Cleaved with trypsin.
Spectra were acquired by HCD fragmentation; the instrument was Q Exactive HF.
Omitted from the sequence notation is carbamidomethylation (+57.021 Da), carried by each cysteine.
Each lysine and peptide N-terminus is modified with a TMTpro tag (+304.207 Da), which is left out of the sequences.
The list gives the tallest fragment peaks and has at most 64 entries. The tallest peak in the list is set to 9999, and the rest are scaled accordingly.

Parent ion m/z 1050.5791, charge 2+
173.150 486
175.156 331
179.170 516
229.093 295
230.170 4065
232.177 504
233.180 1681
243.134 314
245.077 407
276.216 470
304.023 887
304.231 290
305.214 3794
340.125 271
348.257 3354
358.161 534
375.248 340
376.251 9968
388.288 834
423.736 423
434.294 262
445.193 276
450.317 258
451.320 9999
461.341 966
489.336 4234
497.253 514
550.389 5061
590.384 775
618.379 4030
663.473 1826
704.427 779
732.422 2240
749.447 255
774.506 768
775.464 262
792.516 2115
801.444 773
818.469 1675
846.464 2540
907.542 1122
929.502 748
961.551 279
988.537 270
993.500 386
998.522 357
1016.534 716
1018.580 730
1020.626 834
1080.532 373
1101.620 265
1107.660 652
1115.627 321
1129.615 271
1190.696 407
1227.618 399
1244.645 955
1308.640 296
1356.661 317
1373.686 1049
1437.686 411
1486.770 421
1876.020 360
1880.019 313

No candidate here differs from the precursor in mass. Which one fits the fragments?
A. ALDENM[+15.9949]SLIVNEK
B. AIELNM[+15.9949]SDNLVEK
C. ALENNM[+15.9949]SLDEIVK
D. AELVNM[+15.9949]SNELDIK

C, sequence ALENNM[+15.9949]SLDEIVK.

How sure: 0.99
Assignments: 229.093 -> int(NN); 243.134 -> int(LE); 245.077 -> int(DE); 305.214 -> whole tag; 348.257 -> a1; 358.161 -> int(LDE); 376.251 -> b1; 434.294 -> y1-NH3; 445.193 -> int(SLDE); 451.320 -> y1; 461.341 -> a2; 489.336 -> b2; 550.389 -> y2; 590.384 -> a3; 618.379 -> b3; 663.473 -> y3; 704.427 -> a4; 732.422 -> b4; 774.506 -> y4-H2O; 792.516 -> y4; 818.469 -> a5; 846.464 -> b5; 907.542 -> y5; 929.502 -> b6-CH4SO; 993.500 -> b6; 1016.534 -> b7-CH4SO; 1018.580 -> precursor-CH4SO^2; 1020.626 -> y6; 1080.532 -> b7; 1107.660 -> y7; 1129.615 -> b8-CH4SO; 1190.696 -> y8-CH4SO; 1244.645 -> b9-CH4SO; 1308.640 -> b9; 1373.686 -> b10-CH4SO; 1437.686 -> b10; 1486.770 -> b11-CH4SO